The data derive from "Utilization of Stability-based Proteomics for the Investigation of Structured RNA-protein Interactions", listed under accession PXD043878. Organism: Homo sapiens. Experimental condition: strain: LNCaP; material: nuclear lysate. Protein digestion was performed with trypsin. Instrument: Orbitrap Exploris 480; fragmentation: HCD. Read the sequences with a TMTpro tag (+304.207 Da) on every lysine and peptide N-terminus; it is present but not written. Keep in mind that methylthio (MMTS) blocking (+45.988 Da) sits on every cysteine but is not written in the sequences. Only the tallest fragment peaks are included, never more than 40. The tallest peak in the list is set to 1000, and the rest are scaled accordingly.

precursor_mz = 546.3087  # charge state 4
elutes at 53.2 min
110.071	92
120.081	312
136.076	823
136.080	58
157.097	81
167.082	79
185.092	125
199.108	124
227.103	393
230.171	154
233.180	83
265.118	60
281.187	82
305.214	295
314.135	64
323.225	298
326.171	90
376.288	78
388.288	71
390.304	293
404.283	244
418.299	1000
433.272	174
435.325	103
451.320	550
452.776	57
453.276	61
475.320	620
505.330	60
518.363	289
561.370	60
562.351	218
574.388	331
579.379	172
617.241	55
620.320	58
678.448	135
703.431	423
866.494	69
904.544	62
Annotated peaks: immonium Y (136.076) | b2 (475.320) | y1 (451.320) | b4 (703.431) | internal PE (227.103) | b3 (574.388) | tag ion (305.214) | b1 (404.283) | y2-NH3 (562.351) | y2 (579.379) | y3 (678.448) | internal PS (185.092) | internal PE-CO (199.108) | internal LDP (326.171) | internal PS-CO (157.097) | internal PS-H2O (167.082) | a1 (376.288) | b5 (866.494) | internal SPE (314.135) | y5 (904.544) | y5²⁺ isotope (453.276) | y2-H2O (561.370) | y5²⁺ (452.776)
Peptide: VAVEYLDPSPEVQK (confident)
Calculated monoisotopic mass: 2181.2178 Da | Error: -5.6 ppm | Intensity explained: 61% | Backbone bonds with an ion: 9 of 13 | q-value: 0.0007 | Taxon: Homo sapiens | Observed mass: 2181.206 Da | Order not shown by the fragments: L6-S9, P10-E11